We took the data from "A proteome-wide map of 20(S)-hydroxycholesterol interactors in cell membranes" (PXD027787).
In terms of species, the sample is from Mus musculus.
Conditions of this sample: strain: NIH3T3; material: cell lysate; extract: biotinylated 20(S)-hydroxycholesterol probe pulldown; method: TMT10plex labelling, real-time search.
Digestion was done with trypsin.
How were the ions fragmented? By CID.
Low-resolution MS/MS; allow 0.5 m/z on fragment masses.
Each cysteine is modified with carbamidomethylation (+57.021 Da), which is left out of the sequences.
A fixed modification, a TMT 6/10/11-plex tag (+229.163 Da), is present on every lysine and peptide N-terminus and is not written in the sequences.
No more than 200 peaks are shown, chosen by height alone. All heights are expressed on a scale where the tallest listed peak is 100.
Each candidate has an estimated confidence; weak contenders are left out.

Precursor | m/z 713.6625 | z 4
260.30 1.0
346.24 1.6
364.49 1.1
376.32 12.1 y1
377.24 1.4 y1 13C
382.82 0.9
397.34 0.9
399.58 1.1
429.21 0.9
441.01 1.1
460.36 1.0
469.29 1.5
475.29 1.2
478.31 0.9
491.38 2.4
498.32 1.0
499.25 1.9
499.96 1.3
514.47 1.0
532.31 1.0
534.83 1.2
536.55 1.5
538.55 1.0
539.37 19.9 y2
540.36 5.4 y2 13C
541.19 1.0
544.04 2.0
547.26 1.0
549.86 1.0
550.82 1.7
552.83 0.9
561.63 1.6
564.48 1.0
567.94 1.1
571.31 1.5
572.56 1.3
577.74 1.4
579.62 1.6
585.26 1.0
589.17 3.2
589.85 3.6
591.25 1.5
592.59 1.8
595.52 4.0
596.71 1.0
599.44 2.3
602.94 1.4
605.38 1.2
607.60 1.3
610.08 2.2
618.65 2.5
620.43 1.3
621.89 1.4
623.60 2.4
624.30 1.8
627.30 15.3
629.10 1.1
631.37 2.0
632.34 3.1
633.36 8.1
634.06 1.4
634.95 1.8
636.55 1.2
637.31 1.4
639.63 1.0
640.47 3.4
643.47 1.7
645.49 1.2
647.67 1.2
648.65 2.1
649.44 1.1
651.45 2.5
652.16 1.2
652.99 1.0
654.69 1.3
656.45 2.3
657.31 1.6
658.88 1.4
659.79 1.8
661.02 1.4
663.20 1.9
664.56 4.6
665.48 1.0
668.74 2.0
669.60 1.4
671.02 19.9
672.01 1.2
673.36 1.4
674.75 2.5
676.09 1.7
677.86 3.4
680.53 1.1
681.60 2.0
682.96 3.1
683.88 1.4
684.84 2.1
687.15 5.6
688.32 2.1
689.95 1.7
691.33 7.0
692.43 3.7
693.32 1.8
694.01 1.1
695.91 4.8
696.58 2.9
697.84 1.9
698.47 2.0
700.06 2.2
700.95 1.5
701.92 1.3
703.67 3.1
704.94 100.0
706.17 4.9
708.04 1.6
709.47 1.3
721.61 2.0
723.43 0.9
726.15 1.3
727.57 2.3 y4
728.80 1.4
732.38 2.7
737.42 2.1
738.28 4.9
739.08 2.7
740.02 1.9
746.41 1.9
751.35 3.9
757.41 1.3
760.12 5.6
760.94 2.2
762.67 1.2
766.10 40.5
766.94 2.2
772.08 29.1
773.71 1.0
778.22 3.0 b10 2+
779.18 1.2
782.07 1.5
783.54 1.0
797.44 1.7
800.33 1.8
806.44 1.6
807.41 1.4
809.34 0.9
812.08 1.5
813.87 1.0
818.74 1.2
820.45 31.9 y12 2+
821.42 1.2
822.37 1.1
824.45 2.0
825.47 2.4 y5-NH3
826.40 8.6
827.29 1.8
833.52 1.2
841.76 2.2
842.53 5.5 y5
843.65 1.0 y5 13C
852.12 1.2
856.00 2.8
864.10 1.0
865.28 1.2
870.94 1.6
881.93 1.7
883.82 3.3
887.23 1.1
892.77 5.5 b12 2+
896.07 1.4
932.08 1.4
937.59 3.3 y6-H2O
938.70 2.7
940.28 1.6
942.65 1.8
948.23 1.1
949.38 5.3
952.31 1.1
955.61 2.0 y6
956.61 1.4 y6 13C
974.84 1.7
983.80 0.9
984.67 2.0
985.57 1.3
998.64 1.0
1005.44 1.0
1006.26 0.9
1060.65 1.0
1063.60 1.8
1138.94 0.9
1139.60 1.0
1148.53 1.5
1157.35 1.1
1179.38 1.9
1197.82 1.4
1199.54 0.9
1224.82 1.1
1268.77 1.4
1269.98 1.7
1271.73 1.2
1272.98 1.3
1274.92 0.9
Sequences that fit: {"LSKEPAEDILQTLLDSTYK": 0.99}
Modified residues: only the fixed ones; Elemental formula: C120[13C]12H218N25[15N]3O40; Theoretical neutral mass: 2850.6199 Da; Precursor mass error: +0.4 ppm; Cleavages seen: 8 of 18; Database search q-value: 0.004; Protein match: Lanosterol 14-alpha demethylase (Cyp51a1, Q8K0C4); Location: 273-291; Residues whose order the peaks leave open: L1-E7, D8-L10, Q11-T12, S16-T17